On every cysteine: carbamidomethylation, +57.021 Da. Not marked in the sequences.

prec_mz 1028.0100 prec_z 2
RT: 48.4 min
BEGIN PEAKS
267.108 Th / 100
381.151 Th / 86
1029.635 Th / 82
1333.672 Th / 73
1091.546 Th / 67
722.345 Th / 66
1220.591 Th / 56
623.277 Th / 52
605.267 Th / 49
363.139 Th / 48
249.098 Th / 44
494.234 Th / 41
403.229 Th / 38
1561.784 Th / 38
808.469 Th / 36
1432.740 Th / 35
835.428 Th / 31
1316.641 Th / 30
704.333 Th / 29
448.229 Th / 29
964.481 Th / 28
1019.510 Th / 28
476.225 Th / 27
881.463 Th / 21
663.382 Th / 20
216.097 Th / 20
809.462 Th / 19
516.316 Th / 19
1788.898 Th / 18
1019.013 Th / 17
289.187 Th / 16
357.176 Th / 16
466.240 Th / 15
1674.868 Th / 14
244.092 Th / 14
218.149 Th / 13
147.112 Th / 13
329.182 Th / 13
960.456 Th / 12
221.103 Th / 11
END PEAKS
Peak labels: 147.112: y_1 +K; 218.149: y_2 +A; 289.187: y_3 +A; 403.229: y_4 +N; 516.316: y_5 +I; 663.382: y_6 +F; 1091.546: y_10; 1220.591: y_11 +E; 1333.672: y_12 +L; 1432.740: y_13 +V; 1561.784: y_14 +E; 1674.868: y_15 +I; 1788.898: y_16 +N; 267.108: b_2 +EH; 381.151: b_3 +N; 494.234: b_4 +I; 623.277: b_5 +E; 722.345: b_6 +V; 835.428: b_7 +L; 1316.641: y_12-NH3; 249.098: b_2-H2O; 363.139: b_3-H2O; 476.225: b_4-H2O; 605.267: b_5-H2O; 704.333: b_6-H2O; 466.240: a_4; 216.097: int(NE-CO); 244.092: int(NE); 357.176: int(NIE)
Ranking:
1. EHNIEVLEGNEQFINAAK, probability 0.99
Precursor mass error: -0.7 ppm; Bonds covered: 13 of 17; Residues the ladder does not order: E1-H2, G9-Q12

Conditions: The material is from Homo sapiens. Fragmentation: HCD.